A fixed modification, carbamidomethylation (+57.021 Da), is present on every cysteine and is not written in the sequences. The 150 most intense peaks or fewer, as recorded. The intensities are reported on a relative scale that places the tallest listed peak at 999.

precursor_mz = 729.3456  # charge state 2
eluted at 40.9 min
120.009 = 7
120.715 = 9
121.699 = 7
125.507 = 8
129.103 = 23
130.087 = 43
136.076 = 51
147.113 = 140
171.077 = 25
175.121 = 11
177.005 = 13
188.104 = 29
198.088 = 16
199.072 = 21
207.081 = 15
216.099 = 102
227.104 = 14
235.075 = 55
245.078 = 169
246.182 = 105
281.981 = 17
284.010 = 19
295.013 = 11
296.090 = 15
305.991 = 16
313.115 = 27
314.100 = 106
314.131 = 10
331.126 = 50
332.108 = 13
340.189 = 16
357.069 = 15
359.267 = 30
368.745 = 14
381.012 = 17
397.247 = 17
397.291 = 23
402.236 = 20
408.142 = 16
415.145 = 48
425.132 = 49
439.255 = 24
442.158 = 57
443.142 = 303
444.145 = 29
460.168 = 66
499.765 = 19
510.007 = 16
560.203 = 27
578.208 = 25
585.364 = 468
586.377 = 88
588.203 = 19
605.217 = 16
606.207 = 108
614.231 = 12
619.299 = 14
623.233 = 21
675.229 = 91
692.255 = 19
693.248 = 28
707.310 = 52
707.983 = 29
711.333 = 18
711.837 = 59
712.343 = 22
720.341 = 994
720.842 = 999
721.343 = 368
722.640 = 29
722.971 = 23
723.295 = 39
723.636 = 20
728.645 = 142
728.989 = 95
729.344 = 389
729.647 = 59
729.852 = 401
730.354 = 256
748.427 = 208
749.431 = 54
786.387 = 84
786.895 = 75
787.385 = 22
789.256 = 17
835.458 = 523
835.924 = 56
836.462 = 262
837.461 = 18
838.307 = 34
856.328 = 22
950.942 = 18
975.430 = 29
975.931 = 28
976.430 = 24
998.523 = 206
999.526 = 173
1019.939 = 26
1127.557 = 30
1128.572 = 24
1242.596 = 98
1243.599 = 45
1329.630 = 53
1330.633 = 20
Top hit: QSDEYSYPELVK (prob. 99%)
Intensity explained: 80%
Ion assignments: 129.103 y1-H2O, 130.087 y1-NH3, 136.076 imm(Y), 147.113 y1, 188.104 a2, 198.088 b2-H2O, 199.072 b2-NH3, 216.099 b2, 227.104 PE internal, 245.078 DE internal, 246.182 y2, 313.115 b3-H2O, 314.100 b3-NH3, 331.126 b3, 332.108 SDE internal, 340.189 PEL internal, 359.267 y3, 408.142 DEY internal, 439.255 PELV internal, 442.158 b4-H2O, 443.142 b4-NH3, 444.145 b4-NH3 M+1, 460.168 b4, 499.765 y8^2+, 585.364 y5, 605.217 b5-H2O, 606.207 b5-NH3, 623.233 b5, 692.255 b6-H2O, 720.341 prec-H2O^2+, 720.842 prec-H2O^2+ M+1, 721.343 prec-H2O^2+ M+2, 729.344 prec^2+, 729.852 prec^2+ M+1, 730.354 prec^2+ M+2, 748.427 y6, 749.431 y6 M+1, 835.458 y7, 836.462 y7 M+1, 837.461 y7 M+2, 998.523 y8, 999.526 y8 M+1, 1127.557 y9, 1242.596 y10, 1243.599 y10 M+1, 1329.630 y11, 1330.633 y11 M+1

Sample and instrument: The sample was prepared from Homo sapiens. Protease for the digest: trypsin. Tandem mass spectra were obtained by HCD.